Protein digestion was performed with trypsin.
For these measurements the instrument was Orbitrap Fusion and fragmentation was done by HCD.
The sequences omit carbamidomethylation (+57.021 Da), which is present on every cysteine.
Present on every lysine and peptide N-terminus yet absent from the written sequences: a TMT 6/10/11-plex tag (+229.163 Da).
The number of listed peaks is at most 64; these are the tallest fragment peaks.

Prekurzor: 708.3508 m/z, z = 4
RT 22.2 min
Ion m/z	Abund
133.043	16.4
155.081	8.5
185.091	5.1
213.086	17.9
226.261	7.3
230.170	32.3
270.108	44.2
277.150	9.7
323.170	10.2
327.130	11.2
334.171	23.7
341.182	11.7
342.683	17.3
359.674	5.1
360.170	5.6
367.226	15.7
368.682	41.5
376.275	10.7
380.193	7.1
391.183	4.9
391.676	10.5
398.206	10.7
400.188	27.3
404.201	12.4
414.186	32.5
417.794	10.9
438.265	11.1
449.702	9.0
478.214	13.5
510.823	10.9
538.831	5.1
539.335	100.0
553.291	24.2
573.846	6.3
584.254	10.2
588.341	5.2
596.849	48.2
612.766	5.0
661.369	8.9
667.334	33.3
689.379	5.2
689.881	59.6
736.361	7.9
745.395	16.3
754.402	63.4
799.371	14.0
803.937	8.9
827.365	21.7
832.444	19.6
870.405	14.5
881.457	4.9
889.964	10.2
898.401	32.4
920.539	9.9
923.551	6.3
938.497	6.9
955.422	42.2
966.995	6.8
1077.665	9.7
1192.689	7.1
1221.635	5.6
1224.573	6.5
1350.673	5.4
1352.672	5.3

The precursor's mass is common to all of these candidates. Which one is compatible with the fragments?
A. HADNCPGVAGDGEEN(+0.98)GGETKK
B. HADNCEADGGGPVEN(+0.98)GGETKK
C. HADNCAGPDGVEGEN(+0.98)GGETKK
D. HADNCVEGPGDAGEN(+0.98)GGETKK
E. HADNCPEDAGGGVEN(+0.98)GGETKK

HADNCAGPDGVEGEN(+0.98)GGETKK, candidate C.

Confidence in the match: 99%
Peak labels: 133.043 C(cam) immonium, 155.081 internal GP, 185.091 internal PD-CO, 213.086 internal PD, 230.170 intact tag, 270.108 internal GPD, 277.150 b3^2+, 327.130 internal GPDG, 334.171 b4^2+, 367.226 b1, 376.275 y1, 414.186 b5^2+, 417.794 y3^2+, 438.265 b2, 449.702 b6^2+, 478.214 b7^2+, 510.823 y5^2+, 539.335 y6^2+, 553.291 b3, 584.254 b9^2+, 588.341 y7-NH3^2+, 596.849 y7^2+, 612.766 b10^2+, 661.369 y8^2+, 667.334 b4, 689.881 y9^2+, 745.395 y10-H2O^2+, 754.402 y10^2+, 799.371 a5, 803.937 y11^2+, 827.365 b5, 832.444 y12^2+, 870.405 a6, 889.964 y13^2+, 898.401 b6, 955.422 b7, 966.995 y15^2+, 1077.665 y6, 1192.689 y7